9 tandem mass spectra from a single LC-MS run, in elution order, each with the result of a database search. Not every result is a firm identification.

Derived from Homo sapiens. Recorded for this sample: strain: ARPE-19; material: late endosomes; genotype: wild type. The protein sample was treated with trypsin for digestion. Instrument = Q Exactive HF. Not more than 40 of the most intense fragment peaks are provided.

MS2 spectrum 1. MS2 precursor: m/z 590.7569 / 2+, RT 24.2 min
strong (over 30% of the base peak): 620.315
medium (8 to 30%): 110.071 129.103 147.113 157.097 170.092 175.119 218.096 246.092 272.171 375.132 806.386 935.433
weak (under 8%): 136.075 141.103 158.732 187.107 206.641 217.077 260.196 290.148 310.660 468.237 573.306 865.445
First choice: NMEADPGQYR (75%)
Precursor neutral mass: 1179.499 Da
Peak assignments: 175.119 = y1, 620.315 = y5, 310.660 = y5^2, 806.386 = y7, 935.433 = y8, 246.092 = b2, 375.132 = b3, 218.096 = a2, 136.075 = immonium Y

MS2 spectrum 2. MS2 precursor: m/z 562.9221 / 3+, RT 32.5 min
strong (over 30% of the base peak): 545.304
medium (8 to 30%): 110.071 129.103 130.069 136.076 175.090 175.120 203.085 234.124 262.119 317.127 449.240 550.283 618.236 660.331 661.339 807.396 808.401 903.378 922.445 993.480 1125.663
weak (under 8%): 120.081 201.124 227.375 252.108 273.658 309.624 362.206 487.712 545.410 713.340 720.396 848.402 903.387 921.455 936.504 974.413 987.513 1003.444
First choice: C(pyrocam)LSHHVADAYTSSQK (35%)
Precursor neutral mass: 1685.744 Da
Peak assignments: 362.206 = y3, 449.240 = y4, 550.283 = y5, 713.340 = y6, 618.236 = b5, 309.624 = b5^2, 903.378 = b8, 974.413 = b9, 487.712 = b9^2, 129.103 = y1-H2O, 110.071 = immonium H, 136.076 = immonium Y

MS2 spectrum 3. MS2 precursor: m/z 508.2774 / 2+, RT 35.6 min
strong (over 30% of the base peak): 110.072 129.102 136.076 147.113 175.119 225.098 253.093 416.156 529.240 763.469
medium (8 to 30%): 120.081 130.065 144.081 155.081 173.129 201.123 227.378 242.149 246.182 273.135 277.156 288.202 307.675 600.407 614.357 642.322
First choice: DHYLLQVK (90%)
Backbone bonds with an ion: 6 of 7; Precursor neutral mass: 1014.540 Da
Peak assignments: 147.113 = y1, 246.182 = y2, 600.407 = y5, 763.469 = y6, 253.093 = b2, 416.156 = b3, 529.240 = b4, 642.322 = b5, 129.102 = y1-H2O, 225.098 = a2, 242.149 = internal LQ, 277.156 = internal YL, 110.072 = immonium H, 136.076 = immonium Y

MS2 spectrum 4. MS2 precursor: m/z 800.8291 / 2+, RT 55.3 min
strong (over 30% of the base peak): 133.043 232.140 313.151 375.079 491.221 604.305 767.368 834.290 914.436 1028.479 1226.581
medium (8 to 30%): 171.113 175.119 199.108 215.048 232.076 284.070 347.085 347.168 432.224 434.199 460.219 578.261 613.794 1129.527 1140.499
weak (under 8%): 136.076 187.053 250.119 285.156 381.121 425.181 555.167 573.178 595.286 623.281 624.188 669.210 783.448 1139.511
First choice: not identified
Precursor neutral mass: 1599.644 Da

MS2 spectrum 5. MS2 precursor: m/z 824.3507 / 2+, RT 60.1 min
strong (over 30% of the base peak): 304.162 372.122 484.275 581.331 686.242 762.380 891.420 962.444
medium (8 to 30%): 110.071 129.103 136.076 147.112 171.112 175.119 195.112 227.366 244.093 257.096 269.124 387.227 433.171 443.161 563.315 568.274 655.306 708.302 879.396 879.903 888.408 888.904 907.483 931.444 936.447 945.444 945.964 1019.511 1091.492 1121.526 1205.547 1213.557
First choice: C(pyrocam)LDANEAEPVFDER (75%)
Precursor neutral mass: 1646.687 Da
Peak assignments: 175.119 = y1, 304.162 = y2, 762.380 = y6, 891.420 = y7, 962.444 = y8, 1091.492 = y9, 1205.547 = y10, 257.096 = b2, 372.122 = b3, 443.161 = b4, 686.242 = b6, 945.444 = y8-NH3, 244.093 = internal NE

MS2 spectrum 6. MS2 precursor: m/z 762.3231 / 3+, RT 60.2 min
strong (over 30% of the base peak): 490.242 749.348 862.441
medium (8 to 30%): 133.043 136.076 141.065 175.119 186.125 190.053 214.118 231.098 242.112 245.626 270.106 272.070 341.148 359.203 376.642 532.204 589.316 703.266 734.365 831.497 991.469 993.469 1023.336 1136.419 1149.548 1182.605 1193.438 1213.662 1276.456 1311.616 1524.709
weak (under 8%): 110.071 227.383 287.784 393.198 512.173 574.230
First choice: C(cam)Q(-nh3)PNEHNC(cam)LGTELC(cam)VPMSR (40%); else C(cam)QPN(-nh3)EHNC(cam)LGTELC(cam)VPMSR (15%); else C(cam)QPNEHN(-nh3)C(cam)LGTELC(cam)VPMSR (15%)
Precursor neutral mass: 2283.947 Da
Peak assignments, taking the likeliest candidate: 175.119 = y1, 393.198 = y3, 490.242 = y4, 245.626 = y4^2, 589.316 = y5, 749.348 = y6, 862.441 = y7, 991.469 = y8, 1149.548 = y10, 272.070 = b2, 1023.336 = b8, 512.173 = b8^2, 1136.419 = b9, 1193.438 = b10, 703.266 = b12-H2O^2, 133.043 = a1, 231.098 = internal TE, 341.148 = internal PNE, 110.071 = immonium H

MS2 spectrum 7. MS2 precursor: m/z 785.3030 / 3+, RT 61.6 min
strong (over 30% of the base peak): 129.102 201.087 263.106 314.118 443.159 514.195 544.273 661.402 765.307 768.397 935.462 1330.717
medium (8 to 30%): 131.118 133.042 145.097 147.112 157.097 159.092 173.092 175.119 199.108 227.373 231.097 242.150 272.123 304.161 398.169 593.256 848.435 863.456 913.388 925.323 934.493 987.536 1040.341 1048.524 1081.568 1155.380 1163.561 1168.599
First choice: C(pyrocam)VAEALLC(cam)NGQDDC(cam)GDSSDER (70%)
Precursor neutral mass: 2352.887 Da
Peak assignments: 175.119 = y1, 304.161 = y2, 593.256 = y5, 765.307 = y7, 925.323 = y8, 1040.341 = y9, 1155.380 = y10, 314.118 = b3, 443.159 = b4, 514.195 = b5, 272.123 = internal AEA, 133.042 = immonium C(cam)

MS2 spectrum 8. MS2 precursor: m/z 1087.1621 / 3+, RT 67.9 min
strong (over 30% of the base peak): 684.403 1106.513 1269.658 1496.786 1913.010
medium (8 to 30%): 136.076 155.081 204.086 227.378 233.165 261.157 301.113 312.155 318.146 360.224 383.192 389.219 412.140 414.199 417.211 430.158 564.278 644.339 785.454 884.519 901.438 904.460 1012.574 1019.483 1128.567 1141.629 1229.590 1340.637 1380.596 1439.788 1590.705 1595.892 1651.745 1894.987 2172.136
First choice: EEGNPVASLGHSEAETPVDAYSN(deam)GQAALMGEK (60%)
Precursor neutral mass: 3258.464 Da
Peak assignments: 904.460 = y9, 1019.483 = y10, 1106.513 = y11, 1340.637 = y13, 1651.745 = y16, 430.158 = b4, 412.140 = b4-H2O, 1590.705 = b16-H2O, 136.076 = immonium Y

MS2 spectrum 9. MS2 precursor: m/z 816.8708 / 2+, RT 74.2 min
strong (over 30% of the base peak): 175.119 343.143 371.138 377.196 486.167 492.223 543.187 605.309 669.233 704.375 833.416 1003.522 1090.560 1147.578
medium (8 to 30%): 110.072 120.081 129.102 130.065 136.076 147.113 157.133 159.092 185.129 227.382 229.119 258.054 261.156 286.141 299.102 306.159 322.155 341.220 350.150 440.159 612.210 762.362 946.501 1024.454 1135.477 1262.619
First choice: C(cam)N(-nh3)LDGSGLEVIDAMR (75%)
Precursor neutral mass: 1631.727 Da
Peak assignments: 175.119 = y1, 306.159 = y2, 377.196 = y3, 492.223 = y4, 605.309 = y5, 704.375 = y6, 833.416 = y7, 946.501 = y8, 1003.522 = y9, 1090.560 = y10, 1147.578 = y11, 258.054 = b2, 371.138 = b3, 486.167 = b4, 543.187 = b5, 612.210 = b6-H2O, 669.233 = b7-H2O, 343.143 = a3, 229.119 = internal LD, 286.141 = internal LDG